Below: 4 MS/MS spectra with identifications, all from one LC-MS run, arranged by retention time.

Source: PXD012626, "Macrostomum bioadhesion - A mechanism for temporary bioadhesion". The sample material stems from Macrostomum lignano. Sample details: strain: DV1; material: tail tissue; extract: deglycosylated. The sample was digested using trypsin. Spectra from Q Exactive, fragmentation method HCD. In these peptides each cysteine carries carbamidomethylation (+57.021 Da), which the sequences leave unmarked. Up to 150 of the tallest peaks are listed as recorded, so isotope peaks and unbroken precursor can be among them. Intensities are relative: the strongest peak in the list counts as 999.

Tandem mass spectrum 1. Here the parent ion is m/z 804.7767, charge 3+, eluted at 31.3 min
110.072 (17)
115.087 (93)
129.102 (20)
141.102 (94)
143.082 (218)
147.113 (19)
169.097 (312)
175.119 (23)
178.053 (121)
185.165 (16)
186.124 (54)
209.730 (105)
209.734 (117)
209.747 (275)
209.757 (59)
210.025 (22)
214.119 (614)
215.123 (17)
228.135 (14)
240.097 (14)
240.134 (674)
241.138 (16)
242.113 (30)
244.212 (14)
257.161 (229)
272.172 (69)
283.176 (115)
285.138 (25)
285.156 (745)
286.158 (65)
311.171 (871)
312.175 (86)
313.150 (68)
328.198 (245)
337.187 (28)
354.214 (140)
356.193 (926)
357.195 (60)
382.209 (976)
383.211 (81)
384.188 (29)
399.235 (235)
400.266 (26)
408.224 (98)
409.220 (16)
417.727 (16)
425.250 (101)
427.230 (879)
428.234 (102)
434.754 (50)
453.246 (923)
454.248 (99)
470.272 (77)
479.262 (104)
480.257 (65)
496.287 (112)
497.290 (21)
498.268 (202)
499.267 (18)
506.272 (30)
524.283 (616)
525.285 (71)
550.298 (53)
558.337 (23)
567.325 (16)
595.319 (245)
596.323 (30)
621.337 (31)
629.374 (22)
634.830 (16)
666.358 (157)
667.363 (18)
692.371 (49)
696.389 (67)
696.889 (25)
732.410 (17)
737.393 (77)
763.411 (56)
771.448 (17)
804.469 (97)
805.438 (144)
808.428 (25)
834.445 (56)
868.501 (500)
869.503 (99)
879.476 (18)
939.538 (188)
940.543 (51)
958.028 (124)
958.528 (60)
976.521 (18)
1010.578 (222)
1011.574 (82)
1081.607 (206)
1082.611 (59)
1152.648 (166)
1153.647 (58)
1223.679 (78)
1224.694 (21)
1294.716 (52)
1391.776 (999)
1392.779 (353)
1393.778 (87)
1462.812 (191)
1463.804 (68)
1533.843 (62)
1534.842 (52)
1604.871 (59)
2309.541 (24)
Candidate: AAAAAAAPAAAAAAPAAAAAAPAAAASKPR [0.99]
Precursor error: +2.0 ppm; Bonds covered: 26 of 29
Ions assigned: 115.087 (a2+), 141.102 (internal AP-CO), 143.082 (b2+), 169.097 (internal AP), 175.119 (y1+), 186.124 (a3+), 214.119 (b3+), 215.123 (b3+ isotope), 240.134 (internal AAP), 241.138 (internal AAP isotope), 257.161 (a4+), 272.172 (y2+), 285.156 (b4+), 286.158 (b4+ isotope), 311.171 (internal AAAP), 312.175 (internal AAAP isotope), 328.198 (a5+), 356.193 (b5+), 357.195 (b5+ isotope), 382.209 (internal PAAAA), 383.211 (internal PAAAA isotope), 399.235 (a6+), 400.266 (y3+), 409.220 (b6-H2O+), 427.230 (b6+), 428.234 (b6+ isotope), 434.754 (y9++), 453.246 (internal PAAAAA), 454.248 (internal PAAAAA isotope), 470.272 (y10++), 480.257 (b7-H2O+), 498.268 (b7+), 499.267 (b7+ isotope), 558.337 (y5+), 567.325 (a8+), 595.319 (b8+), 596.323 (b8+ isotope), 629.374 (y6+), 666.358 (b9+), 667.363 (b9+ isotope), 696.389 (y16++), 696.889 (y16++ isotope), 737.393 (b10+), 771.448 (y8+), 808.428 (b11+), 868.501 (y9+), 869.503 (y9+ isotope), 879.476 (b12+), 939.538 (y10+), 940.543 (y10+ isotope), 958.028 (y23++), 958.528 (y23++ isotope), 1010.578 (y11+), 1011.574 (y11+ isotope), 1081.607 (y12+), 1082.611 (y12+ isotope), 1152.648 (y13+), 1153.647 (y13+ isotope), 1223.679 (y14+), 1294.716 (y15+), 1391.776 (y16+), 1392.779 (y16+ isotope), 1393.778 (y16+ 2nd isotope), 1462.812 (y17+), 1463.804 (y17+ isotope), 1533.843 (y18+), 1534.842 (y18+ isotope)

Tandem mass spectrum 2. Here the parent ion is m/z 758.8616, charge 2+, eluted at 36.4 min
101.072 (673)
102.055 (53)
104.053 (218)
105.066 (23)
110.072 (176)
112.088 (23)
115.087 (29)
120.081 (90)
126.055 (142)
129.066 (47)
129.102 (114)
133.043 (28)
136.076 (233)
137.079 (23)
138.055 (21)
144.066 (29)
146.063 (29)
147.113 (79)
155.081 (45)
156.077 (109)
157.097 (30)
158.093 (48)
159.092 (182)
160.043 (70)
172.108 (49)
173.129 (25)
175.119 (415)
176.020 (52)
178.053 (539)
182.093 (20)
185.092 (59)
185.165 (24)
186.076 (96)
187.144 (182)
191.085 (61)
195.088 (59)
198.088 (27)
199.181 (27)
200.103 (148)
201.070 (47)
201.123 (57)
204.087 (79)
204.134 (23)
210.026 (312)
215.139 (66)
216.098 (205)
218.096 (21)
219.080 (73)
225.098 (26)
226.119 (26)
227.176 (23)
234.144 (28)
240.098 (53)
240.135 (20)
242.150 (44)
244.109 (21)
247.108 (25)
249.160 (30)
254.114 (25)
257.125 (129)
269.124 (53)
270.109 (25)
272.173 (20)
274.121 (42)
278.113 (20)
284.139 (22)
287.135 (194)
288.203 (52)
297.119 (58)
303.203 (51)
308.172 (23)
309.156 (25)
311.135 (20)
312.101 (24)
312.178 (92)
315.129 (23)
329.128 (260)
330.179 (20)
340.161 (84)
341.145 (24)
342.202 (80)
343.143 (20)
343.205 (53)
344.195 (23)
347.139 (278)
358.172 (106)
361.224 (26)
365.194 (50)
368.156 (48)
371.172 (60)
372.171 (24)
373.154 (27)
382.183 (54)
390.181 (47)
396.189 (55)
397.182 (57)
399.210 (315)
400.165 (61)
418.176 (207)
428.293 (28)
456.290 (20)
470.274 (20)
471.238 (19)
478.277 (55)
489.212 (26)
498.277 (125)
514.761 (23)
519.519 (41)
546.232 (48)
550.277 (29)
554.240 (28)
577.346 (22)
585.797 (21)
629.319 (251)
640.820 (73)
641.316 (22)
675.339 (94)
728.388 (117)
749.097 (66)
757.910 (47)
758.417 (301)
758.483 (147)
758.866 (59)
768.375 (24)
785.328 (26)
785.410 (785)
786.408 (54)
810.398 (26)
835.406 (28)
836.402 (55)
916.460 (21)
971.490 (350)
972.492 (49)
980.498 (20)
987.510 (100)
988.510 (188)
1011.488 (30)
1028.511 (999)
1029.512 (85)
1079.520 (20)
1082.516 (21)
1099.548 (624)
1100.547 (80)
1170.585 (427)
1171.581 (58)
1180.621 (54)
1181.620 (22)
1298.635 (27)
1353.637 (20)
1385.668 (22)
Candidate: MSQAAGWGVMVSHR [0.99]
Precursor error: +0.8 ppm; Bonds covered: 13 of 13
Ions assigned: 101.072 (Q immonium), 104.053 (M immonium), 110.072 (H immonium), 112.088 (R-NH3 immonium), 129.066 (internal AG), 129.102 (internal GV-CO), 157.097 (internal GV), 158.093 (y1-NH3+), 159.092 (W immonium), 172.108 (internal QA-CO), 175.119 (y1+), 191.085 (a2+), 198.088 (internal SQ-H2O), 200.103 (internal QA), 201.070 (b2-H2O+), 216.098 (internal SQ), 219.080 (b2+), 225.098 (internal SH), 244.109 (internal GW), 269.124 (internal SQA-H2O), 287.135 (internal SQA), 312.178 (y2+), 329.128 (b3-H2O+), 347.139 (b3+), 358.172 (internal SQAA), 382.183 (y3-NH3+), 390.181 (a4+), 399.210 (y3+), 400.165 (b4-H2O+), 418.176 (b4+), 489.212 (b5+), 498.277 (y4+), 514.761 (y9++), 546.232 (b6+), 550.277 (y10++), 585.797 (y11++), 629.319 (y5+), 640.820 (y12-H2O++), 641.316 (y12-H2O++ isotope), 728.388 (y6+), 758.866 (prec++), 785.410 (y7+), 786.408 (y7+ isotope), 971.490 (y8+), 972.492 (y8+ isotope), 1011.488 (y9-NH3+), 1028.511 (y9+), 1029.512 (y9+ isotope), 1082.516 (y10-NH3+), 1099.548 (y10+), 1100.547 (y10+ isotope), 1170.585 (y11+), 1171.581 (y11+ isotope), 1298.635 (y12+), 1385.668 (y13+)

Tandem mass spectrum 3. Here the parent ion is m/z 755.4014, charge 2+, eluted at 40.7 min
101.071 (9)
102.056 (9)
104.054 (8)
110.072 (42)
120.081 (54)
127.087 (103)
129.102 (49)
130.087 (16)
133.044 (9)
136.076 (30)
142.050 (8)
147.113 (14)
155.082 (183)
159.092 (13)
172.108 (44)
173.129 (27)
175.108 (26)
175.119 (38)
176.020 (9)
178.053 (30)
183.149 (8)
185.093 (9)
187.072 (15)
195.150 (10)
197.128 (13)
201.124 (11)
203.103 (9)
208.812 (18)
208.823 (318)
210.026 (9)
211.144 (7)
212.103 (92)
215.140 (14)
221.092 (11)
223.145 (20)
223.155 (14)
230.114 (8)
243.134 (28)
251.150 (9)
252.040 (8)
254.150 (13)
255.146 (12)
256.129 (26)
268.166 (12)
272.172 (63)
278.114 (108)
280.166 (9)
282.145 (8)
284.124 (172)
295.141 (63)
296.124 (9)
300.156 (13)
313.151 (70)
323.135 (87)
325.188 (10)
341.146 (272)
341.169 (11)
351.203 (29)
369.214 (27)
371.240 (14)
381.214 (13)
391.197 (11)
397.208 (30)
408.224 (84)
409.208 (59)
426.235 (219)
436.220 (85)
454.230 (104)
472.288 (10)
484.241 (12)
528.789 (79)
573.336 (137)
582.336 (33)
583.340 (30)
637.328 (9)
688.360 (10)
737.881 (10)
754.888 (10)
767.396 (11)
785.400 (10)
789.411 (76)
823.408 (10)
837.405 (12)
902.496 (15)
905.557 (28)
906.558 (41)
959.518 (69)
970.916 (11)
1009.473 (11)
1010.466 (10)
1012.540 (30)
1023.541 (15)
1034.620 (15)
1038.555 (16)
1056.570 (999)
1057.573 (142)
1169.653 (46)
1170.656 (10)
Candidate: GPGEIPGLTDTTVPR [0.99]
Precursor error: +3.2 ppm; Bonds covered: 13 of 14
Ions assigned: 102.056 (E immonium), 127.087 (a2+), 155.082 (b2+), 173.129 (internal TV-CO), 175.108 (internal TT-CO), 175.119 (y1+), 183.149 (internal IP-CO), 185.093 (internal TT-H2O), 187.072 (internal GE), 197.128 (internal VP), 201.124 (internal TV), 203.103 (internal TT), 211.144 (internal IP), 212.103 (b3+), 215.140 (internal LT), 243.134 (internal EI), 255.146 (y2-NH3+), 268.166 (internal IPG), 272.172 (y2+), 282.145 (internal GEI-H2O), 284.124 (internal PGE), 300.156 (internal GEI), 313.151 (a4+), 323.135 (b4-H2O+), 341.146 (b4+), 369.214 (internal PGLT), 371.240 (y3+), 397.208 (internal PGEI), 426.235 (a5+), 436.220 (b5-H2O+), 454.230 (b5+), 472.288 (y4+), 484.241 (internal PGLTD), 528.789 (y10++), 573.336 (y5+), 688.360 (y6+), 789.411 (y7+), 902.496 (y8+), 959.518 (y9+), 1038.555 (y10-H2O+), 1056.570 (y10+), 1057.573 (y10+ isotope), 1169.653 (y11+), 1170.656 (y11+ isotope)

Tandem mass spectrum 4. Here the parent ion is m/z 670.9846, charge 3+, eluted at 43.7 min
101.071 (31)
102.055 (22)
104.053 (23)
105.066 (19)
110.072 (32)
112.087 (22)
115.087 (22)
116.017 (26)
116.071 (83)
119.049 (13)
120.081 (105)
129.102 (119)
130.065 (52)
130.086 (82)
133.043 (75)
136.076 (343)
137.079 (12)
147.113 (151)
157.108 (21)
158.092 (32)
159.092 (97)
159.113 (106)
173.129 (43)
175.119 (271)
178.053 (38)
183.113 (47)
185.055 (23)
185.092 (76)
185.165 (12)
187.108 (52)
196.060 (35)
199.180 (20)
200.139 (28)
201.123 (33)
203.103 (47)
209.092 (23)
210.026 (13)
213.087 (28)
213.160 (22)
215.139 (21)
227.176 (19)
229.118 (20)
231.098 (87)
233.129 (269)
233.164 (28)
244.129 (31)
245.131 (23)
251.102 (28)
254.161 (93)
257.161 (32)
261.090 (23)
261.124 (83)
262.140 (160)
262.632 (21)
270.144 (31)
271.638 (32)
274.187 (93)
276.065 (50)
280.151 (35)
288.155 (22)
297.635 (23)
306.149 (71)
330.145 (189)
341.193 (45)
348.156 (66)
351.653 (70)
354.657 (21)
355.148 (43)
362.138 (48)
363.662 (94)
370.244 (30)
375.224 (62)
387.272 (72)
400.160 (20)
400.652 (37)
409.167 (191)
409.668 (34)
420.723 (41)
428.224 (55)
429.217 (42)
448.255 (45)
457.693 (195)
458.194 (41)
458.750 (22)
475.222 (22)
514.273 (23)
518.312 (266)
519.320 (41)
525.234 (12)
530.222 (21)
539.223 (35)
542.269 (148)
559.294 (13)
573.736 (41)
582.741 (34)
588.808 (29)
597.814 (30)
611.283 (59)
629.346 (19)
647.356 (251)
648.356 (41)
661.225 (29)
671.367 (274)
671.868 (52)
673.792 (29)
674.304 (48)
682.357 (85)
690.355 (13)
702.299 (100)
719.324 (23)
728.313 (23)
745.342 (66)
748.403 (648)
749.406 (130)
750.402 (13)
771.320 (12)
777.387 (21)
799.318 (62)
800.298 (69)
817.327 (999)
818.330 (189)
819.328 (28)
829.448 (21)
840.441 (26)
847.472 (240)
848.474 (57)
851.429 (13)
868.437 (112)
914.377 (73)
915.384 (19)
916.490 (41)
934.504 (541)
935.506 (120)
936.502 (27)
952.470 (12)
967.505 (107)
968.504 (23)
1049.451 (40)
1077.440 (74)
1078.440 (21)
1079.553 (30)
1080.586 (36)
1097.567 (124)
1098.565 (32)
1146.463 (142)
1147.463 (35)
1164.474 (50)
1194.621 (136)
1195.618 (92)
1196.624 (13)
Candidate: RPSSNCDPYSVTEMLVR [0.99]
Precursor error: +1.0 ppm; Bonds covered: 15 of 16
Ions assigned: 102.055 (E immonium), 104.053 (M immonium), 112.087 (R-NH3 immonium), 133.043 (C(cam) immonium), 136.076 (Y immonium), 137.079 (Y immonium isotope), 157.108 (y1-H2O+), 158.092 (y1-NH3+), 159.113 (internal SV-CO), 173.129 (internal VT-CO), 175.119 (y1+), 183.113 (internal VT-H2O), 185.092 (internal PS), 185.165 (internal LV-CO), 187.108 (internal SV), 201.123 (internal VT), 203.103 (internal TE-CO), 213.087 (internal DP), 213.160 (internal LV), 231.098 (internal TE), 233.129 (internal PY-CO), 245.131 (internal ML), 251.102 (internal YS), 254.161 (b2+), 257.161 (y2-NH3+), 261.090 (internal EM), 261.124 (internal PY), 262.632 (b5-H2O++), 270.144 (internal SVT-H2O), 271.638 (b5++), 274.187 (y2+), 276.065 (internal CD), 288.155 (internal SVT), 330.145 (internal PYS-H2O), 341.193 (b3+), 348.156 (internal PYS), 351.653 (b6++), 362.138 (internal TEM), 370.244 (y3-NH3+), 387.272 (y3+), 400.160 (b7-H2O++), 400.652 (b7-NH3++), 409.167 (b7++), 409.668 (b7++ isotope), 428.224 (b4+), 457.693 (b8++), 458.194 (b8++ isotope), 458.750 (y8-H2O++), 475.222 (internal TEML), 514.273 (a5+), 518.312 (y4+), 519.320 (y4+ isotope), 530.222 (b9-H2O++), 539.223 (b9++), 542.269 (b5+), 573.736 (b10-H2O++), 582.741 (b10++), 588.808 (y10-H2O++), 597.814 (y10++), 629.346 (y5-H2O+), 647.356 (y5+), 648.356 (y5+ isotope), 661.225 (internal PSSNCD), 673.792 (b12-H2O++), 674.304 (a6+), 702.299 (b6+), 748.403 (y6+), 749.406 (y6+ isotope), 799.318 (b7-H2O+), 800.298 (b7-NH3+), 817.327 (b7+), 818.330 (b7+ isotope), 819.328 (b7+ 2nd isotope), 847.472 (y7+), 848.474 (y7+ isotope), 914.377 (b8+), 915.384 (b8+ isotope), 916.490 (y8-H2O+), 934.504 (y8+), 935.506 (y8+ isotope), 936.502 (y8+ 2nd isotope), 1049.451 (a9+), 1077.440 (b9+), 1078.440 (b9+ isotope), 1079.553 (y9-H2O+), 1097.567 (y9+), 1098.565 (y9+ isotope), 1146.463 (b10-H2O+), 1147.463 (b10-H2O+ isotope), 1164.474 (b10+), 1194.621 (y10+), 1195.618 (y10+ isotope), 1196.624 (y10+ 2nd isotope)